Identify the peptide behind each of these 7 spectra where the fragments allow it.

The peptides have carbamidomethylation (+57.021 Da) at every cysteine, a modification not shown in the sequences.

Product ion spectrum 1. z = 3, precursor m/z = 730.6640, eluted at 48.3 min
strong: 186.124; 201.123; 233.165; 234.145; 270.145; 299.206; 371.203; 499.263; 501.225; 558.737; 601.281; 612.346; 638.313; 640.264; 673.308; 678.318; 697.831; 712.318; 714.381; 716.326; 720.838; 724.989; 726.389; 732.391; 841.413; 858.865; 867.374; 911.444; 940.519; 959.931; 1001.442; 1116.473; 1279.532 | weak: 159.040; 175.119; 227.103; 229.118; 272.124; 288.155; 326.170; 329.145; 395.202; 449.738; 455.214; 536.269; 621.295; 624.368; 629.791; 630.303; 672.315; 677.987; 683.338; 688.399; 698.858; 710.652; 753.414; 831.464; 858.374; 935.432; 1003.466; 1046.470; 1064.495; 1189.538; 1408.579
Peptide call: [Carbamyl]-DIGKPEVEYDCDNLQHSK
Certainty: 99%
Chemical formula: C91H140N26O35S; Bonds covered: 15 of 17; Protein's organism: Homo sapiens
Fragment ions: {"234.145": "y2", "371.203": "y3", "499.263": "y4", "612.346": "y5", "726.389": "y6", "841.413": "y7", "1001.442": "y8", "501.225": "y8 2+", "1116.473": "y9", "558.737": "y9 2+", "1279.532": "y10", "640.264": "y10 2+", "1408.579": "y11", "867.374": "y14 2+", "959.931": "y16 2+", "677.987": "y17 3+", "159.040": "b1", "272.124": "b2", "329.145": "b3", "683.338": "b6", "911.444": "b8", "1189.538": "b10", "858.374": "y14-H2O 2+", "858.865": "y14-NH3 2+", "724.989": "prec-NH3 3+", "186.124": "internal GK", "201.123": "internal EV-CO", "227.103": "internal PE", "229.118": "internal EV", "299.206": "internal IGK", "326.170": "internal PEV", "455.214": "internal PEVE", "678.318": "y17 3+ isotope"}

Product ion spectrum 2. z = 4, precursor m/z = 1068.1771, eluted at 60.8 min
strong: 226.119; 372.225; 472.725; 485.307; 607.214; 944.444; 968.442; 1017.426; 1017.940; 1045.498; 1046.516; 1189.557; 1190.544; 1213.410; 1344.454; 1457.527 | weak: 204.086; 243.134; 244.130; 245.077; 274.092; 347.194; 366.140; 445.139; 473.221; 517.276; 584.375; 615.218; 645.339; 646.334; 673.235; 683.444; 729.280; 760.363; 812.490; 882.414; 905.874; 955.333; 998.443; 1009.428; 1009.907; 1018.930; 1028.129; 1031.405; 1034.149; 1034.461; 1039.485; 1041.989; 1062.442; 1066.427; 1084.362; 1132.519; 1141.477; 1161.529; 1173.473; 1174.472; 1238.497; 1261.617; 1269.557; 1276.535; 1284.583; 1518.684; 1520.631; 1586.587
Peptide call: DLHDDDEDEEMLETADGESMNTEESNQGSTPSDQQQNK picked at isotope +1
Certainty: 85%
Lower-ranked matches: another sequence or form [15%]
Chemical formula: C165H254N48O81S2; Bonds covered: 14 of 37
Fragment ions: {"517.276": "y4", "645.339": "y5", "760.363": "y6", "944.444": "y8", "472.725": "y8 2+", "1045.498": "y9", "1132.519": "y10", "1189.557": "y11", "1518.684": "y14", "955.333": "b8", "1084.362": "b9", "1213.410": "b10", "607.214": "b10 2+", "1344.454": "b11", "1457.527": "b12", "729.280": "b12 2+", "1586.587": "b13", "244.130": "y2-NH3"}

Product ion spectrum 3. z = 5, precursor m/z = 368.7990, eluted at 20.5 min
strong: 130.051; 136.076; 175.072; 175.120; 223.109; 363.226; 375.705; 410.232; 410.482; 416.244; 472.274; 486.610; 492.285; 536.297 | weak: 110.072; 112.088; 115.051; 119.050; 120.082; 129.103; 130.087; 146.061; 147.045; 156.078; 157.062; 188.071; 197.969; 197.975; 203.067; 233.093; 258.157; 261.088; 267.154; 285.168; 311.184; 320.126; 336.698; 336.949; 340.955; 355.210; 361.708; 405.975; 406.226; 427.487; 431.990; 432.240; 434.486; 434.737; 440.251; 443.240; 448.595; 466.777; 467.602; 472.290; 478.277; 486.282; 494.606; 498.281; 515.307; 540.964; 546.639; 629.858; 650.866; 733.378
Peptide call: DSYGGPPRREPLPSRR
Certainty: 90%
Chemical formula: C78H126N28O24; Bonds covered: 5 of 15
Fragment ions: {"175.120": "y1", "515.307": "y4", "258.157": "y4 2+", "363.226": "y6 2+", "492.285": "y13 3+", "546.639": "y14 3+", "203.067": "b2", "498.281": "y4-NH3", "175.072": "a2", "112.088": "imm(R-NH3)", "136.076": "imm(Y)"}

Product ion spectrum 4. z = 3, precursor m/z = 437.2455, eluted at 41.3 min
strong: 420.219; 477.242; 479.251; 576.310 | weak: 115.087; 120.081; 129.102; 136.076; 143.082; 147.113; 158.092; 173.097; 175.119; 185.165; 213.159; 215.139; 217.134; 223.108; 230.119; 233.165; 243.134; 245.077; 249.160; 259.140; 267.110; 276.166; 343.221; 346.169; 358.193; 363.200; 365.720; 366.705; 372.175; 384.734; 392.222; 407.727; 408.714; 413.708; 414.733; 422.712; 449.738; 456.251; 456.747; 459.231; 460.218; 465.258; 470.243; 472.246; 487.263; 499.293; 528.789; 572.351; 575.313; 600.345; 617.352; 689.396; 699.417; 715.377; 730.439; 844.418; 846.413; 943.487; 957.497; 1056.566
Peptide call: [Carbamyl]-IHDIVLVGGSTR
Certainty: 50%
Lower-ranked matches: [Carbamyl]-IHDLVLVGGSTR [50%]
Fragment ions, assuming the first: {"175.119": "y1", "276.166": "y2", "363.200": "y3", "420.219": "y4", "477.242": "y5", "576.310": "y6", "689.396": "y7", "158.092": "y1-NH3", "259.140": "y2-NH3", "346.169": "y3-NH3", "173.097": "y3-H2O 2+", "459.231": "y5-H2O", "460.218": "y5-NH3", "230.119": "y5-H2O 2+", "129.102": "a1", "185.165": "internal IV-CO", "213.159": "internal IV"}

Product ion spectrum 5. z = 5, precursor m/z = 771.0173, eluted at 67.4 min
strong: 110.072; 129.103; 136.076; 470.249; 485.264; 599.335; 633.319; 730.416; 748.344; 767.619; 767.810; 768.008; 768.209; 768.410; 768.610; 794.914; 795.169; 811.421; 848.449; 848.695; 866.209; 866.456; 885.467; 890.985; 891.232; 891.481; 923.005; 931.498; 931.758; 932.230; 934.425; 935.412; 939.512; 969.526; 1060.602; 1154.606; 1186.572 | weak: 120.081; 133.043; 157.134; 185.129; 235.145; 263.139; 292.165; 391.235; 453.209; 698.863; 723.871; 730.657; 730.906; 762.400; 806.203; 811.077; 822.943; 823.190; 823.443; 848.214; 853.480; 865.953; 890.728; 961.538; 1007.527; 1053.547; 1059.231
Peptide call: KYVATLGVEVHPLVFHTNRGPIKFNVWDTAGQEK
Certainty: 90%
Chemical formula: C178H272N48O48; Bonds covered: 9 of 33; Protein's organism: Homo sapiens
Fragment ions: {"633.319": "y6", "748.344": "y7", "934.425": "y8", "885.467": "y23 3+", "1059.231": "y28 3+", "292.165": "b2", "391.235": "b3", "961.538": "b9", "1060.602": "b10", "599.335": "b11 2+", "129.103": "y1-H2O", "767.619": "prec-NH3 5+", "110.072": "imm(H)", "120.081": "imm(F)", "136.076": "imm(Y)"}

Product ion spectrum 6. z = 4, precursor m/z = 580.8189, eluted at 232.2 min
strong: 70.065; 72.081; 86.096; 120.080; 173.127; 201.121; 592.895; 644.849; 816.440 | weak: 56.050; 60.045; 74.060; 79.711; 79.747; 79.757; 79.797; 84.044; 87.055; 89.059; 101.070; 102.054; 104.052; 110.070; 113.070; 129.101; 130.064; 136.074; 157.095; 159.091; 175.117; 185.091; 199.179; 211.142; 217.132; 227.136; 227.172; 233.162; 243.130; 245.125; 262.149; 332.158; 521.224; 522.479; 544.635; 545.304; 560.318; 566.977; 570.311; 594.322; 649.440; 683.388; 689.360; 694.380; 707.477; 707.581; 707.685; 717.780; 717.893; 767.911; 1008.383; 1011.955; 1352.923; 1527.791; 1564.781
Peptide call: LLSPFMPFVTEELFQRLPR
Certainty: 90%
Chemical formula: C110H170N26O27S; Bonds covered: 7 of 18; Protein's organism: Homo sapiens
Fragment ions: {"175.117": "y1", "594.322": "y9 2+", "644.849": "y10 2+", "694.380": "y11 2+", "767.911": "y12 2+", "816.440": "y13 2+", "227.172": "b2", "689.360": "b6", "199.179": "a2", "157.095": "internal SP-CO", "173.127": "internal LS-CO", "185.091": "internal SP", "201.121": "internal LS", "211.142": "internal LP", "217.132": "internal PF-CO", "243.130": "internal EL", "245.125": "internal PF", "332.158": "internal SPF", "60.045": "imm(S)", "70.065": "imm(P)", "72.081": "imm(V)", "74.060": "imm(T)", "84.044": "imm(E-H2O)", "86.096": "imm(L/I)", "101.070": "imm(Q)", "102.054": "imm(E)", "104.052": "imm(M)", "120.080": "imm(F)"}

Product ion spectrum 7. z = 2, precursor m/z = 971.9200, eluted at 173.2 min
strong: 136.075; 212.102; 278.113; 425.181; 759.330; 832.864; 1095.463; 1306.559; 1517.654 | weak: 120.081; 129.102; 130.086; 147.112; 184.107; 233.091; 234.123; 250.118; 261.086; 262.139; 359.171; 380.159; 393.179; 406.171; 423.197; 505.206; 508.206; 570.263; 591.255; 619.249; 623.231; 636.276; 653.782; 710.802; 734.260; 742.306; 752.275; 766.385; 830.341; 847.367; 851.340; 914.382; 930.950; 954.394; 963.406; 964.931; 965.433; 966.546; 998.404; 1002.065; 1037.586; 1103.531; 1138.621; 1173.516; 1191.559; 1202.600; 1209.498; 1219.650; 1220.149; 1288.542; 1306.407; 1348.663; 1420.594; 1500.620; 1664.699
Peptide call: YNFPNPNPFVEDDMDK picked at isotope +1
Certainty: 90%
Chemical formula: C87H120N20O29S; Bonds covered: 14 of 15; Protein's organism: Homo sapiens
Fragment ions: {"147.112": "y1", "262.139": "y2", "393.179": "y3", "508.206": "y4", "623.231": "y5", "752.275": "y6", "851.340": "y7", "998.404": "y8", "1095.463": "y9", "1209.498": "y10", "1306.559": "y11", "653.782": "y11 2+", "1420.594": "y12", "710.802": "y12 2+", "1517.654": "y13", "759.330": "y13 2+", "832.864": "y14 2+", "278.113": "b2", "425.181": "b3", "636.276": "b5", "847.367": "b7", "129.102": "y1-H2O", "130.086": "y1-NH3", "734.260": "y6-H2O", "1288.542": "y11-H2O", "1500.620": "y13-NH3", "261.086": "b2-NH3", "505.206": "b4-NH3", "619.249": "b5-NH3", "830.341": "b7-NH3", "250.118": "a2", "184.107": "internal PN-CO", "212.102": "internal PN", "359.171": "internal NFP", "423.197": "internal PNPN", "120.081": "imm(F)", "136.075": "imm(Y)"}

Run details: The material is from Homo sapiens. Proteolytic enzyme: trypsin. Fragmentation by HCD.